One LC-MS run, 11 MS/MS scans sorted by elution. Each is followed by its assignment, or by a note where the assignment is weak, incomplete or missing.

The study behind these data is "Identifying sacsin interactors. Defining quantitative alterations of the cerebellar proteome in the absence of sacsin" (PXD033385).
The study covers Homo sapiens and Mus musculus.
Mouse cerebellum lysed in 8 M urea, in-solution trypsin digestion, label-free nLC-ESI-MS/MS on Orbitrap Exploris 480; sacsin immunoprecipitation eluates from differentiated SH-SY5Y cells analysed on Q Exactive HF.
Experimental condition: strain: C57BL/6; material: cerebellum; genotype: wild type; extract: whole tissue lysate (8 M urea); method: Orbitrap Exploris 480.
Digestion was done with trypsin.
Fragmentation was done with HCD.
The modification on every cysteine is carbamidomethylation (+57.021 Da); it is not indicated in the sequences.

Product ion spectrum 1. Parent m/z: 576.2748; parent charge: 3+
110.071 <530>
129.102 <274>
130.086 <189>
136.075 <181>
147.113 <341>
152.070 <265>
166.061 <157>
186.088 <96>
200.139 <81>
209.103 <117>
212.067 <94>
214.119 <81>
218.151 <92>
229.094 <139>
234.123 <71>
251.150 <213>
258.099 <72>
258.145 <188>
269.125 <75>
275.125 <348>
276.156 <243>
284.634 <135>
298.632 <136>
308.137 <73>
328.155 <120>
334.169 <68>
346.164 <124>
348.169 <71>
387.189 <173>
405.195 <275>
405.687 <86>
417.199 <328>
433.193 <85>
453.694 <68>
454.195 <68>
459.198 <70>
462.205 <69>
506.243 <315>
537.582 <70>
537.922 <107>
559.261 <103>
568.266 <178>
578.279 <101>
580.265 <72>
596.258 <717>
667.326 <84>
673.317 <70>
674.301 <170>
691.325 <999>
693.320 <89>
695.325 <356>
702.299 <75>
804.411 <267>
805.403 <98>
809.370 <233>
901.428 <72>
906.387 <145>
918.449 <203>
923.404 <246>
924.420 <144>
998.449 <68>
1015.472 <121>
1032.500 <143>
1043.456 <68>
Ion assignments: no ion series assigned
Peptide matches: no confident match

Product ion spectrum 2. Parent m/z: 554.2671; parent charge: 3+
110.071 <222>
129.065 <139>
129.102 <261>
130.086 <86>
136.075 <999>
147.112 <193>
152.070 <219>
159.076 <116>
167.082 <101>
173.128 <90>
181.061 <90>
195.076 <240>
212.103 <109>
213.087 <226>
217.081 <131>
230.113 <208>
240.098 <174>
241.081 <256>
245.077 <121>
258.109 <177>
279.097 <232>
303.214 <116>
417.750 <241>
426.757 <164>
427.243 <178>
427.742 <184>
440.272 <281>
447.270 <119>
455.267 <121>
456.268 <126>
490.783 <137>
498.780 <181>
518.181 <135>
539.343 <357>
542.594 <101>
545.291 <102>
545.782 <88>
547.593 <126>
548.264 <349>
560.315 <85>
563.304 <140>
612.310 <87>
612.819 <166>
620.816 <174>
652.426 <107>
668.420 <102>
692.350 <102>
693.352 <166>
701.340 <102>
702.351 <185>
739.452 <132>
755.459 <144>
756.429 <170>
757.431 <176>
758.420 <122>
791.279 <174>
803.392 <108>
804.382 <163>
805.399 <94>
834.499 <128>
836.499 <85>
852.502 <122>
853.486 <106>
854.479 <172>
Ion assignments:
m/z 147.11: y1
m/z 303.21: y2
m/z 440.27: y3
m/z 539.34: y4
m/z 652.43: y5
m/z 739.45: y6
m/z 852.50: y7
m/z 426.76: y7^2+
m/z 455.27: y8^2+
m/z 498.78: y9^2+
m/z 563.30: y10^2+
m/z 620.82: y11^2+
m/z 702.35: y12^2+
m/z 258.11: b2
m/z 129.10: y1-H2O
m/z 130.09: y1-NH3
m/z 834.50: y7-H2O
m/z 417.75: y7-H2O^2+
m/z 612.31: y11-NH3^2+
m/z 693.35: y12-H2O^2+
m/z 240.10: b2-H2O
m/z 241.08: b2-NH3
m/z 518.18: b4-H2O
m/z 791.28: b7-H2O
m/z 230.11: a2
m/z 548.26: prec-H2O^3+
m/z 217.08: internal-ES
m/z 245.08: internal-DE
m/z 279.10: internal-YD
m/z 110.07: imm H
m/z 136.08: imm Y
Peptide matches: {"QEYDESGP(+15.99)SIVHRK": "moderate"}

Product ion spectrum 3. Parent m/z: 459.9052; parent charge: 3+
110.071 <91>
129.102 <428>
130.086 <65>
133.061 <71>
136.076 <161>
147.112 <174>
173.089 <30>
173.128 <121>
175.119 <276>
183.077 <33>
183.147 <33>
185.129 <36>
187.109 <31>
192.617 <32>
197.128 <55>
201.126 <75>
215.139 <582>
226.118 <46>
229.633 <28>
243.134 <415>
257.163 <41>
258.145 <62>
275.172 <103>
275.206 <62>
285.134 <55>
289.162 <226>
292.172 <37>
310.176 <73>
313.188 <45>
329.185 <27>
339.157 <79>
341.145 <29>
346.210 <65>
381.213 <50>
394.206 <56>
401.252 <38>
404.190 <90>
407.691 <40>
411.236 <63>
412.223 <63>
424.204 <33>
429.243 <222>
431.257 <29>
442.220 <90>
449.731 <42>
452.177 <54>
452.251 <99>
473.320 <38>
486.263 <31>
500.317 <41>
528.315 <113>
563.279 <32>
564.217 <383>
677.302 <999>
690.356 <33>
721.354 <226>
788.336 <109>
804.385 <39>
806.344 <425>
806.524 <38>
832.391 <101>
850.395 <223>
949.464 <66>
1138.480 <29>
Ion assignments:
m/z 147.11: y1
m/z 310.18: y2
m/z 381.21: y3
m/z 452.25: y4
m/z 721.35: y7
m/z 850.40: y8
m/z 949.46: y9
m/z 429.24: b4
m/z 528.32: b5
m/z 329.19: b6^2+
m/z 129.10: y1-H2O
m/z 130.09: y1-NH3
m/z 563.28: y5-H2O
m/z 832.39: y8-H2O
m/z 226.12: b2-NH3
m/z 411.24: b4-H2O
m/z 412.22: b4-NH3
m/z 401.25: a4
m/z 500.32: a5
m/z 341.15: internal-AS(-18.01)EA
m/z 136.08: imm Y
Peptide matches: {"KNSVVEAS(-18.01)EAAYK": "weak", "KNSVVEASE(-18.01)AAYK": "weak"}

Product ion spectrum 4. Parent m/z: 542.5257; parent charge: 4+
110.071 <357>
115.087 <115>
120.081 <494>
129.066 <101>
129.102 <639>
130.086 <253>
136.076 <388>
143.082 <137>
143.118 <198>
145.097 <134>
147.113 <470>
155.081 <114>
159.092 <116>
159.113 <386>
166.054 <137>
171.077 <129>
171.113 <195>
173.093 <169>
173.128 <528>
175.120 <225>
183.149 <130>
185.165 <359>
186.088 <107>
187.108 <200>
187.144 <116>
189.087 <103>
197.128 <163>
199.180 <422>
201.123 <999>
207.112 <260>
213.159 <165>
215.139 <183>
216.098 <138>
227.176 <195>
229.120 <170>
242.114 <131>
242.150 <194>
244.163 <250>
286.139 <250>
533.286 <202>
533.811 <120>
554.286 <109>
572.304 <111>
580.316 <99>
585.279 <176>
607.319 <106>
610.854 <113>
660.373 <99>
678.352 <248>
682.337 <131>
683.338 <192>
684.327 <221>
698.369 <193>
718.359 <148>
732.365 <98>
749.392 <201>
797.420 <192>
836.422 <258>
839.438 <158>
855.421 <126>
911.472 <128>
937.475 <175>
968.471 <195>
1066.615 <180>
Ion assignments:
m/z 147.11: y1
m/z 607.32: y5
m/z 678.35: y6
m/z 749.39: y7
m/z 836.42: y8
m/z 937.48: y9
m/z 201.12: b2
m/z 572.30: b6
m/z 129.10: y1-H2O
m/z 130.09: y1-NH3
m/z 732.37: y7-NH3
m/z 554.29: b6-H2O
m/z 968.47: b11-H2O
m/z 173.13: a2
m/z 120.08: imm F
Peptide matches: {"TVQTAAANAASTAATSAAQNAFK isolated at M+1": "strong"}

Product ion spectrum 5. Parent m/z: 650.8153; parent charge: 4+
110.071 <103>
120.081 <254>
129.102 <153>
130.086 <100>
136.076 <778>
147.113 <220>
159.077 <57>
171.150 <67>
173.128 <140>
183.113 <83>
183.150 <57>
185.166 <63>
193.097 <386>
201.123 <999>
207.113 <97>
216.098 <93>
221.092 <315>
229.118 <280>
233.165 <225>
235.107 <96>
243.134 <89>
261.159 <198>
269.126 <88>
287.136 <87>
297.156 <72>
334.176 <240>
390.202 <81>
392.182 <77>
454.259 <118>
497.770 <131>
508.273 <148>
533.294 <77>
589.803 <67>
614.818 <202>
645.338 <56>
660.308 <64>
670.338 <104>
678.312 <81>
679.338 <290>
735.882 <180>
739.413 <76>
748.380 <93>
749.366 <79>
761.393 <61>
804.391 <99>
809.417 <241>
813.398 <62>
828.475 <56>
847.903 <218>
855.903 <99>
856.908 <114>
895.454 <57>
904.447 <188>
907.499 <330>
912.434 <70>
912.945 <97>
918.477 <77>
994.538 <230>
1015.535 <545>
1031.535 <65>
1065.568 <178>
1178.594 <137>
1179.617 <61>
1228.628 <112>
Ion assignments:
m/z 147.11: y1
m/z 748.38: y6
m/z 918.48: y8
m/z 1015.54: y9
m/z 508.27: y9^2+
m/z 1178.59: y10
m/z 589.80: y10^2+
m/z 855.90: y16^2+
m/z 912.43: y17^2+
m/z 229.12: b2
m/z 392.18: b3
m/z 678.31: b6
m/z 129.10: y1-H2O
m/z 130.09: y1-NH3
m/z 660.31: b6-H2O
m/z 201.12: a2
m/z 269.13: internal-ANT-H2O
m/z 287.14: internal-ANT
m/z 136.08: imm Y
Peptide matches: {"DLYANTVLSGGT(-18.01)TM(+15.99)YPGIADRMQK": "very weak", "DLYANTVLSGGT(-18.01)TM(+15.99)YPGLADRMQK": "very weak", "DLYANTVLSGGTT(-18.01)M(+15.99)YPGIADRMQK": "very weak", "DLYANTVLS(-18.01)GGTTM(+15.99)YPGIADRMQK": "very weak"}

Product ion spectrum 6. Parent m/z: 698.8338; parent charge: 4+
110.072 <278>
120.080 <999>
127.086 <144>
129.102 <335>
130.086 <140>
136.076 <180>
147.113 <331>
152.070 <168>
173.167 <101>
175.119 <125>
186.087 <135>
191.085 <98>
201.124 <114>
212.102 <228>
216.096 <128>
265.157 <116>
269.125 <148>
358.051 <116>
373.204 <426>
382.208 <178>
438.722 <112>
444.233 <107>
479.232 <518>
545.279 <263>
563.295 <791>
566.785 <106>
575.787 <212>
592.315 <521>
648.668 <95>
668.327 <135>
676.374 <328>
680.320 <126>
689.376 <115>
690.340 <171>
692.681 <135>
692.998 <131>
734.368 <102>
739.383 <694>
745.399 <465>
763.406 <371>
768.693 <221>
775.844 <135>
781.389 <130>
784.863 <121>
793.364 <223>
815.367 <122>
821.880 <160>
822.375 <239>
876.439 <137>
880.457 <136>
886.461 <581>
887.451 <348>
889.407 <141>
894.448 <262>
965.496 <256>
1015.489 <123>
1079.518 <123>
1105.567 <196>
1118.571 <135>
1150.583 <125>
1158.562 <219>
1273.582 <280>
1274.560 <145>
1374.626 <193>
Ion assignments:
m/z 147.11: y1
m/z 479.23: y4
m/z 592.32: y5
m/z 739.38: y6
m/z 886.46: y7
m/z 1158.56: y10
m/z 1273.58: y11
m/z 1374.63: y12
m/z 793.36: y14^2+
m/z 821.88: y15^2+
m/z 563.30: b6
m/z 676.37: b7
m/z 763.41: b8
m/z 382.21: b8^2+
m/z 894.45: b9
m/z 965.50: b10
m/z 1079.52: b11
m/z 1150.58: b12
m/z 575.79: b12^2+
m/z 129.10: y1-H2O
m/z 130.09: y1-NH3
m/z 201.12: y2-NH3
m/z 784.86: y14-NH3^2+
m/z 545.28: b6-H2O
m/z 745.40: b8-H2O
m/z 373.20: b8-H2O^2+
m/z 876.44: b9-H2O
m/z 438.72: b9-H2O^2+
m/z 566.79: b12-H2O^2+
m/z 186.09: internal-AN
m/z 212.10: internal-PN
m/z 216.10: internal-NT
m/z 269.13: internal-GPN
m/z 110.07: imm H
m/z 120.08: imm F
m/z 822.38: y15^2+ M+1
Peptide matches: {"HTGPGILSMANAGPNTN(+0.98)GSQFFICTAK": "strong"}

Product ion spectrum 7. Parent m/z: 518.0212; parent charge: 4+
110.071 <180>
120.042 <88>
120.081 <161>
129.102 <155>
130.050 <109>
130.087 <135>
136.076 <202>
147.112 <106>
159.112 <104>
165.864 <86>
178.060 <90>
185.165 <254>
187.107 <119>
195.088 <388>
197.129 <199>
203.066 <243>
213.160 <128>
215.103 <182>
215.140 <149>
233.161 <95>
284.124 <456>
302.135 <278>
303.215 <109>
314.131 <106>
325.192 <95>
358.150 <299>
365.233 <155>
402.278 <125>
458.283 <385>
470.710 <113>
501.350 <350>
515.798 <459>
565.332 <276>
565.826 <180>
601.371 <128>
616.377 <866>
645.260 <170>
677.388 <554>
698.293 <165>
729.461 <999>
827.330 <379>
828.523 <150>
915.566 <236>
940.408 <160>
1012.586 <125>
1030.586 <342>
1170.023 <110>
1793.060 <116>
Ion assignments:
m/z 147.11: y1
m/z 303.22: y2
m/z 402.28: y3
m/z 501.35: y4
m/z 616.38: y5
m/z 729.46: y6
m/z 365.23: y6^2+
m/z 828.52: y7
m/z 915.57: y8
m/z 458.28: y8^2+
m/z 1030.59: y9
m/z 515.80: y9^2+
m/z 565.33: y10^2+
m/z 677.39: y12^2+
m/z 195.09: b2
m/z 358.15: b3
m/z 645.26: b6
m/z 827.33: b8
m/z 940.41: b9
m/z 470.71: b9^2+
m/z 129.10: y1-H2O
m/z 130.09: y1-NH3
m/z 1012.59: y9-H2O
m/z 314.13: b6-H2O^2+
m/z 698.29: b7-H2O
m/z 159.11: internal-SV-CO
m/z 185.17: internal-LV-CO
m/z 187.11: internal-SV
m/z 203.07: internal-DS
m/z 213.16: internal-LV
m/z 215.10: internal-VD
m/z 284.12: internal-VDS-H2O
m/z 302.14: internal-VDS
m/z 110.07: imm H
m/z 136.08: imm Y
Peptide matches: {"GHYTEGAE(-18.01)LVDSVLDVVRK": "moderate", "GHYT(-18.01)EGAELVDSVLDVVRK": "very weak"}

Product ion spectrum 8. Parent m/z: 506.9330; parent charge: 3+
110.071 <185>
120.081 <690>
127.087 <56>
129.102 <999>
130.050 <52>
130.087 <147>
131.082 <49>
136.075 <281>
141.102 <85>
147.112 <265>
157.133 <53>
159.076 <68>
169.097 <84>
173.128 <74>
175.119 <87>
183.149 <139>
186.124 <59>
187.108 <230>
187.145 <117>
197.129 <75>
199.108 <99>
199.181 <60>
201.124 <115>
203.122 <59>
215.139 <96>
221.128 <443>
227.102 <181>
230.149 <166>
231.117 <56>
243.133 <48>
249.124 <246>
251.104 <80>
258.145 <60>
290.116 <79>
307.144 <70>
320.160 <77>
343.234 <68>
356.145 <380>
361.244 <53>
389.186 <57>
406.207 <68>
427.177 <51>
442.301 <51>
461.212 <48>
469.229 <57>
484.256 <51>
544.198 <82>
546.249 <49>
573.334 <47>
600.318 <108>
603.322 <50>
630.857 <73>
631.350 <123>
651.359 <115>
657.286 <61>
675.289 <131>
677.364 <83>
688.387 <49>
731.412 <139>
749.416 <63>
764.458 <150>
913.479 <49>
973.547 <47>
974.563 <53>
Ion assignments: no ion series assigned
Peptide matches: unidentified

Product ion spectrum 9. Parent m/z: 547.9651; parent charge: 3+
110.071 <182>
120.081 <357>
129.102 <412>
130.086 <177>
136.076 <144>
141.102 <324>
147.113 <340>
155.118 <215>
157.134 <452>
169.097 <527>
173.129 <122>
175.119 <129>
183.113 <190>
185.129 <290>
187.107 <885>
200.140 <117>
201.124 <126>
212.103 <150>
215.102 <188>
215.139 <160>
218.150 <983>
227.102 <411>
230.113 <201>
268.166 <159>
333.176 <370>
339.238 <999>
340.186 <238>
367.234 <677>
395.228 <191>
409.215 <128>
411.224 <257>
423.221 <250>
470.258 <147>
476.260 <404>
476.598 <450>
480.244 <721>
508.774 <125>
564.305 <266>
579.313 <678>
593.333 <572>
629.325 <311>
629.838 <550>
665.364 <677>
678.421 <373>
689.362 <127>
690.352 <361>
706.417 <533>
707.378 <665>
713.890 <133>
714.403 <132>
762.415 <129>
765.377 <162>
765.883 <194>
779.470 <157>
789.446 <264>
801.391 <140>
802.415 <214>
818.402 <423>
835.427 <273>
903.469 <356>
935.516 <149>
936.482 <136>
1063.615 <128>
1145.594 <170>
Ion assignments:
m/z 147.11: y1
m/z 218.15: y2
m/z 333.18: y3
m/z 480.24: y4
m/z 579.31: y5
m/z 707.38: y6
m/z 835.43: y7
m/z 936.48: y8
m/z 629.33: y11^2+
m/z 185.13: b2
m/z 593.33: b6
m/z 706.42: b7
m/z 935.52: b9
m/z 129.10: y1-H2O
m/z 130.09: y1-NH3
m/z 200.14: y2-H2O
m/z 201.12: y2-NH3
m/z 689.36: y6-H2O
m/z 690.35: y6-NH3
m/z 818.40: y7-NH3
m/z 409.22: y7-H2O^2+
m/z 268.17: b3-H2O
m/z 367.23: b4-H2O
m/z 789.45: b8-H2O
m/z 157.13: a2
m/z 678.42: a7
m/z 212.10: internal-TQ-H2O
m/z 215.14: internal-LT
m/z 230.11: internal-TQ
m/z 423.22: internal-PE(-18.01)LT
m/z 120.08: imm F
Peptide matches: {"ALTVPE(-18.01)LTQQVFDAK": "moderate", "ALT(-18.01)VPELTQQVFDAK": "very weak"}

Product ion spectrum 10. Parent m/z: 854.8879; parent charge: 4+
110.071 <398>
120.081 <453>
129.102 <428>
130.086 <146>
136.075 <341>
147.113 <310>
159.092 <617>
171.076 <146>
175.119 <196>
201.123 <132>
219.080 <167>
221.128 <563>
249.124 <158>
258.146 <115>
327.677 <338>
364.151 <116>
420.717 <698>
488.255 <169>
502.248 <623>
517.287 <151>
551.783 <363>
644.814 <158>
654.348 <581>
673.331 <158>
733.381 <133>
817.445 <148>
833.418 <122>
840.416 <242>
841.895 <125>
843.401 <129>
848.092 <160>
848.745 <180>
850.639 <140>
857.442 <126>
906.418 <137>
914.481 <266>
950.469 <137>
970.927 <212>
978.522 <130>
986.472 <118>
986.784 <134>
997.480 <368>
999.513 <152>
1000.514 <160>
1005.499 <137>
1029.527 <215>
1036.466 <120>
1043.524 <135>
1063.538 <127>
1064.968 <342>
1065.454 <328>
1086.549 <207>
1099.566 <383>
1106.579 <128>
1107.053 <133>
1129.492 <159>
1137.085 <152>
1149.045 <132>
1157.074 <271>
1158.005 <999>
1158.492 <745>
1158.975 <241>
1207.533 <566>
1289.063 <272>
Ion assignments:
m/z 147.11: y1
m/z 906.42: y8
m/z 841.90: y15^2+
m/z 970.93: y17^2+
m/z 1036.47: y18^2+
m/z 1064.97: y19^2+
m/z 1129.49: y20^2+
m/z 1158.01: y21^2+
m/z 1207.53: y22^2+
m/z 1289.06: y23^2+
m/z 517.29: b4
m/z 654.35: b5
m/z 327.68: b5^2+
m/z 840.42: b6
m/z 420.72: b6^2+
m/z 502.25: b7^2+
m/z 551.78: b8^2+
m/z 644.81: b10^2+
m/z 673.33: b11^2+
m/z 129.10: y1-H2O
m/z 130.09: y1-NH3
m/z 258.15: y2-H2O
m/z 986.47: b7-NH3
m/z 850.64: prec-NH3^4+
m/z 364.15: internal-EFS
m/z 110.07: imm H
m/z 120.08: imm F
m/z 136.08: imm Y
m/z 159.09: imm W
Peptide matches: {"(+43.01)-RAFVHWYVGEGMEEGEFSEAREDMAALEK": "very weak"}

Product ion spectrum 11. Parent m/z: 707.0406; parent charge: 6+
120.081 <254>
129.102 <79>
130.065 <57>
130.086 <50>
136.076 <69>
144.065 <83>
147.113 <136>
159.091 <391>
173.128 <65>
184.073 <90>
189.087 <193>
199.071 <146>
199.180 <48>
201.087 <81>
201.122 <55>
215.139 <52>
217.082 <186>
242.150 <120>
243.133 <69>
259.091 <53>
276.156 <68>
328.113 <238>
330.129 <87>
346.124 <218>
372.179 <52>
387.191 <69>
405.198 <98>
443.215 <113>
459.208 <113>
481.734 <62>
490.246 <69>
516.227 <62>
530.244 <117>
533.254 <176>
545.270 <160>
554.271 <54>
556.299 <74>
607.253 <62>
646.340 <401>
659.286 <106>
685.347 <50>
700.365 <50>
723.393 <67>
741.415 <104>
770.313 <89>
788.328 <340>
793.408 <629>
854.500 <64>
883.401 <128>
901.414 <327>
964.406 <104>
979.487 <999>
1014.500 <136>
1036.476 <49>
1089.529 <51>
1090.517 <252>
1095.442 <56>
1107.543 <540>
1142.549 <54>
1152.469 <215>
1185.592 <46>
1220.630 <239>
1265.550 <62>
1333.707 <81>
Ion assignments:
m/z 147.11: y1
m/z 1089.53: y20^2+
m/z 129.10: y1-H2O
m/z 130.09: y1-NH3
m/z 199.18: a2
m/z 120.08: imm F
m/z 136.08: imm Y
m/z 159.09: imm W
Peptide matches: {"LLQQQNDITGLSRQVKHVM(+15.99)NFTNWAIASGSSTALLYSK isolated at M+1": "very weak", "LLQQQNDITGLSRQVKHVMNFTNW(+15.99)AIASGSSTALLYSK isolated at M+1": "very weak"}